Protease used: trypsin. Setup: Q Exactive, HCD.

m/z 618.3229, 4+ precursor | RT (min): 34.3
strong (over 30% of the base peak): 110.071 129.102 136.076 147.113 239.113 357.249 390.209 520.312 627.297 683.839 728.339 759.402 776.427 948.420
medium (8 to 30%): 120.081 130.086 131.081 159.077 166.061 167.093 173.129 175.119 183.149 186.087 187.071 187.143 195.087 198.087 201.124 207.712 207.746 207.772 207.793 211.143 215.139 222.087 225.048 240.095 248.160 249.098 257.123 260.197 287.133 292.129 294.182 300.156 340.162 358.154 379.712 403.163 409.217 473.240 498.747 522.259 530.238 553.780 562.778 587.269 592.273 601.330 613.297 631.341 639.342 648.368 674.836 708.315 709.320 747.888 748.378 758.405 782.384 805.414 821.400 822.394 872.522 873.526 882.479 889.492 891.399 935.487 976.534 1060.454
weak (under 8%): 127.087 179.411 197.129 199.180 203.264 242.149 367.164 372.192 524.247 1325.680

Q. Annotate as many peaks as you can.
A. 147.113: y(1); 260.197: y(2); 357.249: y(3); 520.312: y(4); 648.368: y(5); 776.427: y(6); 976.534: y(8); 239.113: b(2); 340.162: b(3); 639.342: b(6); 498.747: b(9)++; 562.778: b(10)++; 627.297: b(11)++; 683.839: b(12)++; 129.102: y(1)-H2O; 130.086: y(1)-NH3; 631.341: y(5)-NH3; 759.402: y(6)-NH3; 522.259: b(5)-H2O; 674.836: b(12)-H2O++; 782.384: b(14)-H2O++; 167.093: GH-CO internal; 173.129: TV-CO internal; 183.149: PI-CO internal; 195.087: GH internal; 201.124: TV internal; 211.143: PI internal; 242.149: LQ internal; 257.123: QQ internal; 292.129: YQ internal; 110.071: H immonium; 136.076: Y immonium

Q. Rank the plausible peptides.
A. THTTVVGHYQELQSIQQYPIK
Confidence: high, 99%
Close rivals: nothing close

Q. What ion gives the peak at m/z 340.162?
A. The signal at m/z 340.162 corresponds to b(3), namely the first 3 residues (THT), charge 1+.

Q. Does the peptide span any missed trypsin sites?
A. Missed cleavages: none.

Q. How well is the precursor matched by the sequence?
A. Since the calculated m/z is 618.3236, the error works out to -1.1 ppm.

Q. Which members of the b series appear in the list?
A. b2, b3, b6, b9, b10, b11 and b12.